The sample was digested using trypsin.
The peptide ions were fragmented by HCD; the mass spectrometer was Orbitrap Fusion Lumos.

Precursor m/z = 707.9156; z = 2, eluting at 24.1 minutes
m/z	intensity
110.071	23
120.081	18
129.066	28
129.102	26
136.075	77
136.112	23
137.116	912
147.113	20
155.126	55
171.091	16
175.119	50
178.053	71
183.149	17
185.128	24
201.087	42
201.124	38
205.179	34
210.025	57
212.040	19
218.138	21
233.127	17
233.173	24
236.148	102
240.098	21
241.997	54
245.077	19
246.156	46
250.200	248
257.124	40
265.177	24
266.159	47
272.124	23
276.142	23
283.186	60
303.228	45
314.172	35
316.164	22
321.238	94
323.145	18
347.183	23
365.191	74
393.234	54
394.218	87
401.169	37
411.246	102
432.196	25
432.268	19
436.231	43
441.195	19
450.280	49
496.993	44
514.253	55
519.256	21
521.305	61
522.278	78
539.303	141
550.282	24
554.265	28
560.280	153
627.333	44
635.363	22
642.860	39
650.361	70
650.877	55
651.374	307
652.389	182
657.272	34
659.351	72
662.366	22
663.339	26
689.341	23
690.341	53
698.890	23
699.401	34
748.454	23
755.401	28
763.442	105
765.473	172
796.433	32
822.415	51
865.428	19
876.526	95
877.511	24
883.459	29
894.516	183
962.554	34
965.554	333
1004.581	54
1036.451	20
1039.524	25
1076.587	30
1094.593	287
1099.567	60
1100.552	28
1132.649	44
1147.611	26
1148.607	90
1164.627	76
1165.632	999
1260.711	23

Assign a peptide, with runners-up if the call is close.
LK(+8)AEAELLQQQK(+8) (0.99)

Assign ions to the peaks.
155.126 is y1, 283.186 is y2, 411.246 is y3, 539.303 is y4, 652.389 is y5, 765.473 is y6, 894.516 is y7, 965.554 is y8, 1094.593 is y9, 1165.632 is y10, 651.374 is y11++, 250.200 is b2, 321.238 is b3, 450.280 is b4, 650.361 is b6, 763.442 is b7, 876.526 is b8, 1004.581 is b9, 1132.649 is b10, 1260.711 is b11, 137.116 is y1-H2O, 265.177 is y2-H2O, 266.159 is y2-NH3, 393.234 is y3-H2O, 394.218 is y3-NH3, 522.278 is y4-NH3, 635.363 is y5-NH3, 748.454 is y6-NH3, 1076.587 is y9-H2O, 1147.611 is y10-H2O, 1148.607 is y10-NH3, 642.860 is y11-NH3++, 233.173 is b2-NH3, 303.228 is b3-H2O, 432.268 is b4-H2O, 699.401 is p-NH3++, 201.087 is internal-AE, 257.124 is internal-QQ, 272.124 is internal-AEA, 314.172 is internal-AEL, 401.169 is internal-AEAE